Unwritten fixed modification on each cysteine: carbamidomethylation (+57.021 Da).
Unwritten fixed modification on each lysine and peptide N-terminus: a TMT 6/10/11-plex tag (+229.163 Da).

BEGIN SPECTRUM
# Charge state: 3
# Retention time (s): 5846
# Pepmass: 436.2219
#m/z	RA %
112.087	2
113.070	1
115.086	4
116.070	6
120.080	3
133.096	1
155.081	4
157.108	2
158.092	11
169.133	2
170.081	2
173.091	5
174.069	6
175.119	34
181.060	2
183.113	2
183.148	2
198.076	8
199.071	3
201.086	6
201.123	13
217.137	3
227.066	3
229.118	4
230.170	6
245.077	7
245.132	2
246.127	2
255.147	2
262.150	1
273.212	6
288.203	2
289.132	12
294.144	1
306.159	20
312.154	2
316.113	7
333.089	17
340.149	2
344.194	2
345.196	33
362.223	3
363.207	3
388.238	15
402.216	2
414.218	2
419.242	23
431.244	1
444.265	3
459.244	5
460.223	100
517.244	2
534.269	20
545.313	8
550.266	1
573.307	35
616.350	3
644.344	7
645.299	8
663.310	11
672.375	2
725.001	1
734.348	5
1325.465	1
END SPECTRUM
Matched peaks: 112.087 = Imm-R-NH3; 157.108 = y(1)-H2O; 158.092 = y(1)-NH3; 173.091 = AE-CO internal; 175.119 = y(1); 201.086 = AE internal; 201.123 = N(deam)L-CO internal; 217.137 = IM-CO internal; 227.066 = ED-H2O internal; 229.118 = N(deam)L internal; 230.170 = tag ion; 245.077 = ED internal; 245.132 = IM internal; 289.132 = y(2)-NH3; 306.159 = y(2); 316.113 = AED internal; 345.196 = b(1); 402.216 = y(3)-NH3; 419.242 = y(3); 460.223 = b(2); 517.244 = y(4)-NH3; 534.269 = y(4); 545.313 = a(3); 573.307 = b(3); 616.350 = a(4); 644.344 = b(4); 645.299 = y(5)-H2O; 663.310 = y(5); 734.348 = y(6)
Call: DN(deam)LAEDIMR
Posterior probability: 0.99
Runners-up: none
Modified residues: deamidation on N2; Monoisotopic mass: 1305.6438 Da; Intensity explained: 77%; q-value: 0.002; Measured neutral mass: 1305.644 Da

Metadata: Organism(s): Homo sapiens. The sample: strain: MIA PaCa-2; material: cells. Digestion: trypsin. The measurements were made on Q Exactive.